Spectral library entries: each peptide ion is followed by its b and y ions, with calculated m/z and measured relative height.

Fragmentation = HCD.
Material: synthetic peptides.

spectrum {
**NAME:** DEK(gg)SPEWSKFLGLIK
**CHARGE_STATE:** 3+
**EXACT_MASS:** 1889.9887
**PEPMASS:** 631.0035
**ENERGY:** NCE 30
147.1128 [180](y1) 245.0768 [230](b2) 260.1969 [30](y2) 336.1534 [20](b5^2)
400.6747 [40](b6^2) 409.7786 [130](y7^2) 453.2946 [230](y8^2) 487.2147 [360](b3)
493.7143 [80](b7^2) 537.2303 [50](b8^2) 546.3342 [240](y9^2) 574.2467 [210](b4)
610.8555 [50](y10^2) 659.3819 [579](y11^2) 702.8979 [999](y12^2) 800.3421 [320](b6)
818.5499 [549](y7) 823.9669 [470](y13^2) 905.5818 [699](y8) 986.4214 [80](b7)
1073.4534 [120](b8) 1091.6611 [250](y9) 1317.7566 [120](y11)
}

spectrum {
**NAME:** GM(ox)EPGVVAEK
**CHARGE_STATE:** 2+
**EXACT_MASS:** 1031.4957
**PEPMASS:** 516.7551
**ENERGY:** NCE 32
147.1128 [70](y1) 205.0641 [420](b2) 276.1554 [60](y2) 334.1067 [140](b3)
347.1925 [190](y3) 350.2054 [80](y7^2) 446.2609 [220](y4) 545.3293 [30](y5)
587.2494 [20](b6) 602.3508 [140](y6) 686.3178 [10](b7) 699.4036 [999](y7)
828.4462 [300](y8)
}

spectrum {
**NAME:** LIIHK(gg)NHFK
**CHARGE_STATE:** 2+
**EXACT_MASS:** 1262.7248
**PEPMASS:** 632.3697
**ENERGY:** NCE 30
147.1128 [120](y1) 227.1754 [609](b2) 294.1812 [260](y2) 340.2595 [50](b3)
431.2401 [100](y3) 462.7436 [719](y6^2) 477.3184 [120](b4) 485.7827 [110](b7^2)
519.2856 [999](y7^2) 559.3169 [230](b8^2) 575.8276 [220](y8^2) 719.4563 [70](b5)
787.4210 [490](y5) 833.4992 [60](b6) 924.4799 [599](y6) 970.5581 [170](b7)
1037.5640 [460](y7)
}

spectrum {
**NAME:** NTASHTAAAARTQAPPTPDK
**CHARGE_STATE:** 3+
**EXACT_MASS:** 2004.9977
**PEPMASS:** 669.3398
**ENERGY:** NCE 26
216.0979 [666](b2) 359.1925 [666](y3) 697.8730 [333](y14^2) 748.3968 [666](y15^2)
816.9263 [666](y16^2) 824.4135 [666](b17^2) 860.4423 [999](y17^2) 895.9608 [999](y18^2)
}

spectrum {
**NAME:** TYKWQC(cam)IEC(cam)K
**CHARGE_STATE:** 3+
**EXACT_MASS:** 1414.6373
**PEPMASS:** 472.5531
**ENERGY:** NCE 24
147.1128 [30](y1) 265.1183 [80](b2) 275.1387 [20](y4^2) 307.1435 [120](y2)
354.1792 [20](b5^2) 355.1540 [30](y5^2) 419.1833 [20](y6^2) 434.1945 [40](b6^2)
436.1860 [130](y3) 512.2230 [20](y7^2) 549.2701 [130](y4) 576.2704 [999](y8^2)
579.2925 [20](b4) 657.8021 [579](y9^2) 707.3511 [30](b5) 709.3008 [150](y5)
837.3593 [50](y6) 867.3818 [40](b6) 1023.4387 [120](y7)
}

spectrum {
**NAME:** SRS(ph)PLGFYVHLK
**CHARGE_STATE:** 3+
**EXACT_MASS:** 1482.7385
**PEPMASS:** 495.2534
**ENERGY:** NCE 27
147.1128 [110](y1) 199.1315 [10](y3^2) 244.1404 [90](b2) 260.1969 [120](y2)
311.1414 [40](b5^2) 330.1974 [250](y5^2) 339.6522 [40](b6^2) 397.2558 [330](y3)
403.7316 [270](y6^2) 411.1388 [260](b3) 413.1864 [30](b7^2) 432.2423 [400](y7^2)
496.3242 [509](y4) 508.1915 [50](b4) 537.3107 [50](y9^2) 612.7817 [80](b10^2)
621.2756 [360](b5) 659.3875 [999](y5) 669.3237 [30](b11^2) 678.2971 [519](b6)
806.4559 [290](y6) 825.3655 [260](b7) 863.4774 [889](y7) 976.5615 [20](y8)
988.4288 [60](b8) 1087.4972 [50](b9)
}